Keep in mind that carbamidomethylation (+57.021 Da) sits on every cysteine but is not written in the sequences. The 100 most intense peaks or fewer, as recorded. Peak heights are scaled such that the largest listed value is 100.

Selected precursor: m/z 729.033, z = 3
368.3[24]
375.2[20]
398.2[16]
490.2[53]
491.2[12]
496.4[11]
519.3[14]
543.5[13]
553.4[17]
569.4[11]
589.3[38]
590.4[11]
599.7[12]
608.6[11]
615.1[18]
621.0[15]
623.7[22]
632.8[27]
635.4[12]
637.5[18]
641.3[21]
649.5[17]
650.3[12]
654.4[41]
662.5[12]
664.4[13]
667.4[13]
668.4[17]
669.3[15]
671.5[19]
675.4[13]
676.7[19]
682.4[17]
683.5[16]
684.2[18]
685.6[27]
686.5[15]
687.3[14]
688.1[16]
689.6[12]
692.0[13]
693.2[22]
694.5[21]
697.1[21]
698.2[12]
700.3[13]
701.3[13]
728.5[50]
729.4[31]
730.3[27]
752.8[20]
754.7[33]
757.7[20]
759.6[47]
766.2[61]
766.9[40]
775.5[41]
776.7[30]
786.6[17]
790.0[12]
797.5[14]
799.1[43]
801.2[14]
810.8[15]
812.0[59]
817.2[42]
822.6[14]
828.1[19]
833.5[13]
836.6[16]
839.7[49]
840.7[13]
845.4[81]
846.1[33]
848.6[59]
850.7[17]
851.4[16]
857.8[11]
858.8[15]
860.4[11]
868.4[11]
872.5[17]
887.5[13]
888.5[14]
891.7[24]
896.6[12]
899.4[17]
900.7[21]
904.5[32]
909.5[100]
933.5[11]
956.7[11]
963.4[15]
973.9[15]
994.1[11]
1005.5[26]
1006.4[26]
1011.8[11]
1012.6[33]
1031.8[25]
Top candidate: (+27.99)-ILLQGTPVAQMTEDAVDAER (85%); something else (15%)
Modifications: formylation on the N-terminus
Formula: C92H153N25O34S
Monoisotopic mass: 2184.0732 Da
Cleavages seen: 11 of 19
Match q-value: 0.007
Observed mass: 2184.077 Da
Fragment ions:
909.5,y17²⁺
845.4,y16²⁺
766.2,y14²⁺
848.6,b16²⁺
490.2,y4
799.1,b15²⁺
817.2,y15²⁺
654.4,b6
775.5,y7
589.3,y5
904.5,y8
1005.5,y9
368.3,b3
641.3,b12²⁺
375.2,y3
668.4,y12²⁺
553.4,b5
491.2,y4 isotope
590.4,y5 isotope
496.4,b4

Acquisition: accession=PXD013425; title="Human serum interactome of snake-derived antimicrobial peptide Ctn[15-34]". Sampled organism(s): Homo sapiens. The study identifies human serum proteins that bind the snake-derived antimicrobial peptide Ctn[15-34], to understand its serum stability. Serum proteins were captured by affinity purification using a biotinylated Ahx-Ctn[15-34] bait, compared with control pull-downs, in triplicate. Recorded for this sample: material: serum; extract: affinity purification. Digestion was done with trypsin. The mass spectrometer used was LTQ Orbitrap Velos, with CID as the fragmentation method. Fragments were measured at unit resolution, so match them within 0.5 m/z.